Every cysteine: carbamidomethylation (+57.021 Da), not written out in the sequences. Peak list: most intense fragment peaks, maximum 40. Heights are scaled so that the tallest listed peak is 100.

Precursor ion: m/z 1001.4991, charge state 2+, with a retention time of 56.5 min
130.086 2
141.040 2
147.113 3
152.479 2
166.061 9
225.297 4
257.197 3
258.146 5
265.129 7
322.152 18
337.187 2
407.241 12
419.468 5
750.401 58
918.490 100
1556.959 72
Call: (+27.99)-HVGIDTFGASAPAPTLYEK
Conf.: about even
Neutral mass: 2000.984 Da
Marked peaks: 130.086 [y1-NH3], 147.113 [y1], 166.061 [b1], 258.146 [y2-H2O], 265.129 [b2], 322.152 [b3], 337.187 [internal APAP], 750.401 [y6], 918.490 [y8]

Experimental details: The sample derives from Chlamydomonas reinhardtii. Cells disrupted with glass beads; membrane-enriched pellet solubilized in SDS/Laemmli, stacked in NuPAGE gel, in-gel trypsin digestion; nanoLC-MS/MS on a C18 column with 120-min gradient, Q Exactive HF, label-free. Recorded for this sample: material: cells, membrane-enriched pellet; treatment: control (UV-B blocked); time: 16 h; medium: High Salt Medium. The proteins were cleaved with trypsin. Note that the instrument was Q Exactive HF.